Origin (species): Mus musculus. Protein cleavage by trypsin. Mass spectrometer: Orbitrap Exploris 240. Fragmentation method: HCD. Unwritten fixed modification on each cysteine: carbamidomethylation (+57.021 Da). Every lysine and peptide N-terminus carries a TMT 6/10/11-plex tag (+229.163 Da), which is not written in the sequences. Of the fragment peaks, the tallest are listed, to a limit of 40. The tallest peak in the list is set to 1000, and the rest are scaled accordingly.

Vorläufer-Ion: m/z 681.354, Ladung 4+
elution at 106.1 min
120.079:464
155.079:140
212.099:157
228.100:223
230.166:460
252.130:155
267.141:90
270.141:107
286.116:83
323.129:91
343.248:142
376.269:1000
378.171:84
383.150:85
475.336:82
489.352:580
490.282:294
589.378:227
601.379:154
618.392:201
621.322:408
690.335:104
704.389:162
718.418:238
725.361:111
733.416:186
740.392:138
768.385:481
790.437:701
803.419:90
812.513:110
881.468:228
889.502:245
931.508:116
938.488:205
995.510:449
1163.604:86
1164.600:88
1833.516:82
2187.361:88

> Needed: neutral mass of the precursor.
2721.387 Da, found by subtracting 1.00728 from the m/z and multiplying the difference by 4.

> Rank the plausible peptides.
IM(ox)MFIGGPATQGPGMVVGDELK
Posterior probability: 95%

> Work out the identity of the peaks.
376.269 is y1 +K, 489.352 is y2 +L, 618.392 is y3 +E, 733.416 is y4 +D, 790.437 is y5 +G, 889.502 is y6 +V, 343.248 is b1 +I, 490.282 is b2 +M(ox), 621.322 is b3 +M, 768.385 is b4 +F, 881.468 is b5 +I, 938.488 is b6 +G, 995.510 is b7 +G, 1163.604 is b9 +PA, 704.389 is b4-CH4SO, 931.508 is b7-CH4SO, 740.392 is a4, 155.079 is internal-GP, 212.099 is internal-GGP, 252.130 is internal-PAT-H2O, 270.141 is internal-PAT, 286.116 is internal-PGM, 120.079 is F immonium, 230.166 is tag ion, 1164.600 is b9 isotope

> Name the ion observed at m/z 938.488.
At m/z 938.488 the ion is b6, which denotes the first 6 residues (IMMFIG), charge 1+.

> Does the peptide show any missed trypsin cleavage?
Zero missed sites.

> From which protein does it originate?
Protein transport protein Sec23A (Sec23a, Q01405), residues 286 to 307.